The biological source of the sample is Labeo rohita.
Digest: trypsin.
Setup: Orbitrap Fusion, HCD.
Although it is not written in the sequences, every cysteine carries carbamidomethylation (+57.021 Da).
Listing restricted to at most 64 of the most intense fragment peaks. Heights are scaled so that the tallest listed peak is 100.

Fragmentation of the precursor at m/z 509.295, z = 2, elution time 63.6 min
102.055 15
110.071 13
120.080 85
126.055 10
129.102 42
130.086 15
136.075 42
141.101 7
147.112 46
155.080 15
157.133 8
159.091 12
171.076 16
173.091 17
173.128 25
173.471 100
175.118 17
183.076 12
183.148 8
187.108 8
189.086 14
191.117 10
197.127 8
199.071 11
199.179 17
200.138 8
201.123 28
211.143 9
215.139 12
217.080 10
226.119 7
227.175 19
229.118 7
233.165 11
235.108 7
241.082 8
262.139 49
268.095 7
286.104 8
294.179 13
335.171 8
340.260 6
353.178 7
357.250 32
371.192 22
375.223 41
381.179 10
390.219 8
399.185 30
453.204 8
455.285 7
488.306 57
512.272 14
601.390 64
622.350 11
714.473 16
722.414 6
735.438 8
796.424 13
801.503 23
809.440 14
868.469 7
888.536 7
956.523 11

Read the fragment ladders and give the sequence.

The 2+ precursor at m/z 509.295 corresponds to a neutral mass of 1016.575 Da.

y ladder from the C-terminus, baseline water + proton = 19.018:
y1 147.112: +128.094 = K
y2 262.139: +115.027 = D
y3 375.223: +113.084 = L/I
y4 488.306: +113.083 = L/I
y5 601.390: +113.084 = L/I
y6 714.473: +113.083 = L/I
y7 801.503: +87.030 = S
y8 888.536: +87.033 = S
Step from the final y ion to the whole peptide (MH+): 129.05 = E

The match is ESSLLLLDK (calculated mass 1016.575 Da). These steps cannot tell L from I.

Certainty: confident, 99%
Matched peaks:
- y1, 147.11
- y2, 262.14
- y3, 375.22
- y4, 488.31
- y5, 601.39
- y6, 714.47
- y7, 801.50
- y8, 888.54
- b2, 217.08
- y1-H2O, 129.10
- y1-NH3, 130.09
- b2-H2O, 199.07
- b3-H2O, 286.10
- b4-H2O, 399.19
- b5-H2O, 512.27
- a1, 102.06
- a2, 189.09
- internal LLL, 340.26
- internal LLLD, 455.29